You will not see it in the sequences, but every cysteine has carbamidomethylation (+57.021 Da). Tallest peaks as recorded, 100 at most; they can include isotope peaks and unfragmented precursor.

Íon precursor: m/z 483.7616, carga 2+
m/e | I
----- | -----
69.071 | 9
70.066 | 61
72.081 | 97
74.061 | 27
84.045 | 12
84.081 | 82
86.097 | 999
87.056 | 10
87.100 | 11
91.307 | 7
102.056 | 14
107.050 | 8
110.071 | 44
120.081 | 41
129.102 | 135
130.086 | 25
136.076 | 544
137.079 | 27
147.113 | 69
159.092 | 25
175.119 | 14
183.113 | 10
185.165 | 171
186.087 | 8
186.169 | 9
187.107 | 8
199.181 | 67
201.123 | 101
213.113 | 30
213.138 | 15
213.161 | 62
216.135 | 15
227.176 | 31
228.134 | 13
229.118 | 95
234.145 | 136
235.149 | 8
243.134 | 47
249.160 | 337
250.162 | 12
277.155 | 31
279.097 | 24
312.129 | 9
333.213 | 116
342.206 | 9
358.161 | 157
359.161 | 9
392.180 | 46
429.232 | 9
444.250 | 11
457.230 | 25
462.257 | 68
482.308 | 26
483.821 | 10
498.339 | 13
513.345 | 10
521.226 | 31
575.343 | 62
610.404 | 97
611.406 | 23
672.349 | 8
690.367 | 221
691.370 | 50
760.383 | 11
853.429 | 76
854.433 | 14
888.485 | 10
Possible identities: {"LYDIEVSK": 0.99}
PTMs: none; Elemental formula: C44H71N9O15; Monoisotopic mass: 965.5070 Da; Precursor mass error: +1.7 ppm; Matched intensity: 81%; Cleavages seen: 7 of 7; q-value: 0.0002; Protein's organism: Dreissena polymorpha; Neutral mass: 965.509 Da
Assigned peaks:
72.081 Imm-V
84.045 Imm-E-H2O
84.081 Imm-K-NH3
86.097 Imm-L/I
87.100 Imm-L/I iso1
102.056 Imm-E
129.102 y1-H2O
130.086 y1-NH3
136.076 Imm-Y
137.079 Imm-Y iso1
147.113 y1
187.107 VS internal
201.123 DI-CO internal
216.135 y2-H2O
229.118 DI internal
234.145 y2
235.149 y2 iso1
243.134 IE internal
249.160 a2
250.162 a2 iso1
277.155 b2
279.097 YD internal
333.213 y3
358.161 DIE internal
359.161 DIE internal iso1
392.180 b3
429.232 IEVS internal
444.250 y4-H2O
457.230 DIEV internal
462.257 y4
521.226 YDIE internal
575.343 y5
690.367 y6
691.370 y6 iso1
853.429 y7
854.433 y7 iso1

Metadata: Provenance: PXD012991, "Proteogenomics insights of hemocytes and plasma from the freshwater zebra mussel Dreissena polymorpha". The biological source of the sample is Dreissena polymorpha. The proteins had been digested by trypsin. Instrument | Q Exactive.